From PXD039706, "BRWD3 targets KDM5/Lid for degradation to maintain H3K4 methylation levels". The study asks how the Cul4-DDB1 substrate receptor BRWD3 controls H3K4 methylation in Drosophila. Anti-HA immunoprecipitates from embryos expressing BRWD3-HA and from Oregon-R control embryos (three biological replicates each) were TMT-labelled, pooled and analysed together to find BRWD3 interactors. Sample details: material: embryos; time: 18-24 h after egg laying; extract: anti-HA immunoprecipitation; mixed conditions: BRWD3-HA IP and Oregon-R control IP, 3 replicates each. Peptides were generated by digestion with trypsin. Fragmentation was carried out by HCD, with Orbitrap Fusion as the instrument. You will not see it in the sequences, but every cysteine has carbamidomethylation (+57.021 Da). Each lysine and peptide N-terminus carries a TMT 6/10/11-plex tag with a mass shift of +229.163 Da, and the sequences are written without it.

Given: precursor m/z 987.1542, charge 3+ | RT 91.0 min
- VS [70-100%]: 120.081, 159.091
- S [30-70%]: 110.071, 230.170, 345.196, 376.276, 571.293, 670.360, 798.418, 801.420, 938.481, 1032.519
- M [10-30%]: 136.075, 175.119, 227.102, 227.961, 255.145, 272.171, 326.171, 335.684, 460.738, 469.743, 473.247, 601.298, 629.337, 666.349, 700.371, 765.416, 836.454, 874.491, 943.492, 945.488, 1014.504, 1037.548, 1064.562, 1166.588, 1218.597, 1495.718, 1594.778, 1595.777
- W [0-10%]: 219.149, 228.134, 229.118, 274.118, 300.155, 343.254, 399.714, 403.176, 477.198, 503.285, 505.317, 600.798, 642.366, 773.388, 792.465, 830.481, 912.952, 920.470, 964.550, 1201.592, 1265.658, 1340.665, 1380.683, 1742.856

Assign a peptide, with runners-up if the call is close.
DPEVQFSWFVDDVEVHTAQTQPR
Assignment confidence: 99%

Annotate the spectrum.
m/z 110.071: imm(H)
m/z 120.081: imm(F)
m/z 159.091: imm(W)
m/z 175.119: y1
m/z 227.102: internal-PE
m/z 228.134: internal-VQ
m/z 229.118: internal-EV
m/z 230.170: intact tag
m/z 255.145: y2-NH3
m/z 272.171: y2
m/z 274.118: internal-SW
m/z 326.171: internal-PEV
m/z 345.196: b1
m/z 460.738: y8-H2O^2
m/z 469.743: y8^2
m/z 477.198: internal-FVDD
m/z 571.293: b3
m/z 601.298: internal-PEVQF
m/z 629.337: y5
m/z 642.366: a4
m/z 670.360: b4
m/z 700.371: y6
m/z 798.418: b5
m/z 801.420: y7
m/z 920.470: y8-H2O
m/z 938.481: y8
m/z 945.488: b6
m/z 1014.504: b7-H2O
m/z 1032.519: b7
m/z 1037.548: y9
m/z 1166.588: y10
m/z 1218.597: b8
m/z 1265.658: y11
m/z 1380.683: y12
m/z 1495.718: y13
m/z 1594.778: y14
m/z 1595.777: y14 iso1

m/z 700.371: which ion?
The peak at m/z 700.371 is y6: the last 6 residues (AQTQPR), charge 1+.